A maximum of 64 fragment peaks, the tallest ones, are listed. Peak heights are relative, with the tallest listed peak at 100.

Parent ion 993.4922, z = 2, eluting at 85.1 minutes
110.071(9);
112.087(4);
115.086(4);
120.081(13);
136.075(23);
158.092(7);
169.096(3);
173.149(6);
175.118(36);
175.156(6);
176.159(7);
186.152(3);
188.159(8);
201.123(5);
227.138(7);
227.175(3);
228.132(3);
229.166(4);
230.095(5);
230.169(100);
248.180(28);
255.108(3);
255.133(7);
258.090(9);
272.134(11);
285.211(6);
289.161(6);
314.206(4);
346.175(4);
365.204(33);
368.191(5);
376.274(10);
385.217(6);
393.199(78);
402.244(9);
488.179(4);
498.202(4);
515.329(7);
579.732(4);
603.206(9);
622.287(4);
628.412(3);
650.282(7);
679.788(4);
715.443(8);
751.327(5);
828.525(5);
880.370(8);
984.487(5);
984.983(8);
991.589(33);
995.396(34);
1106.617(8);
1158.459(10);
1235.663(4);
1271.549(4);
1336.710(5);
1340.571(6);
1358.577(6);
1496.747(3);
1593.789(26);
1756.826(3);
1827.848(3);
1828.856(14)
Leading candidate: (tmt)-M(diox)PC(cam)TEDYLSLILNR
Probability: 90%
Mods: a TMT 6/10/11-plex tag on the N-terminus, dioxidation on M1 and carbamidomethylation on C3 | Molecular formula: C82[13C]4H141N20[15N]O28S2 | Error: -5.2 ppm | Intensity explained: 77% | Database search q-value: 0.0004 | Neutral mass: 1984.970 Da | Order not fixed by the main ion series: none
Assigned peaks: 230.169 = tag ion, 393.199 = b1, 175.118 = y1, 995.396 = b6, 991.589 = y8, 365.204 = a1, 1593.789 = y13, 136.075 = imm. Y, 272.134 = y2-NH3, 1158.459 = b7, 603.206 = int PC(cam)TED, 402.244 = y3, 258.090 = int PC(cam), 984.983 = prec-NH3^2, 715.443 = y6, 1106.617 = y9, 880.370 = b5, 158.092 = y1-NH3, 650.282 = b3, 515.329 = y4, 1340.571 = b9-H2O, 289.161 = y2, 1358.577 = b9, 385.217 = y3-NH3, 751.327 = b4, 1336.710 = y11, 984.487 = prec-H2O^2, 828.525 = y7, 230.095 = int PC(cam)-CO, 201.123 = int LS, 488.179 = int PC(cam)TE, 1235.663 = y10, 1271.549 = b8, 622.287 = a3, 314.206 = int LSL, 112.087 = imm. R-NH3, 228.132 = int LN, 227.175 = int LI, 1496.747 = y12, 628.412 = y5

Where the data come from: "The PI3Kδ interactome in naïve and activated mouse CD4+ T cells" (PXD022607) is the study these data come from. The specimen is from Mus musculus. Sample conditions: material: CD4+ T cell blasts; extract: streptavidin affinity purification; mixed: p110δ-AviTag vs control pull-down, unstimulated vs TCR-stimulated. Digest: trypsin. The measurements used Q Exactive Plus as the mass spectrometer and HCD for fragmentation.